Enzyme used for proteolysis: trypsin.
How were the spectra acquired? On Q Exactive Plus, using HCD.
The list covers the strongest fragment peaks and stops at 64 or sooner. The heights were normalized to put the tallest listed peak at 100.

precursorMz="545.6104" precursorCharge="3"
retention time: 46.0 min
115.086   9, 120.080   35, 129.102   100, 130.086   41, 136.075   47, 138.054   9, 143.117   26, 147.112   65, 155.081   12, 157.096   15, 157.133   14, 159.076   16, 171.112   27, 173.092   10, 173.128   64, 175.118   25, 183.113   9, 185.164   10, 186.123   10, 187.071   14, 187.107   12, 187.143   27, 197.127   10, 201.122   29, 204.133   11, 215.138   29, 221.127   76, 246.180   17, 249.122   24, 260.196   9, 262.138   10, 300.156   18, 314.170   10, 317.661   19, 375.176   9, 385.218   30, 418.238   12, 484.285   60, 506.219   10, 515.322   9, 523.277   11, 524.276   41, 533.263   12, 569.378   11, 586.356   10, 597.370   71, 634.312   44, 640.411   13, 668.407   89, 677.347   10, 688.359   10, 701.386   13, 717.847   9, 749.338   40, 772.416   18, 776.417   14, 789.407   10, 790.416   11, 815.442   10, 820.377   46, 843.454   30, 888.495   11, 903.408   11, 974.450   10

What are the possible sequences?
1. RLDVLAM[+15.9949]AN[+0.9840]TDRDK | 0.99

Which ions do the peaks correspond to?
129.10 y1-H2O
668.41 b6
597.37 b5
147.11 y1
484.29 b4
820.38 y7
634.31 y5
524.28 p-CH4SO+++
130.09 y1-NH3
749.34 y6
385.22 b3
317.66 y5++
640.41 a6
533.26 y4
418.24 y3
903.41 y8-CH4SO
569.38 a5
974.45 y9-CH4SO
815.44 b7
262.14 y2
375.18 y6++

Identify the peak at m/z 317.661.
The ion y5++ gives the peak at m/z 317.661; it corresponds to the last 5 residues (TDRDK), charge 2+.

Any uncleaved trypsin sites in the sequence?
missed=2; after R1 and R12.

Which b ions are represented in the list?
b3, b4, b5, b6 and b7.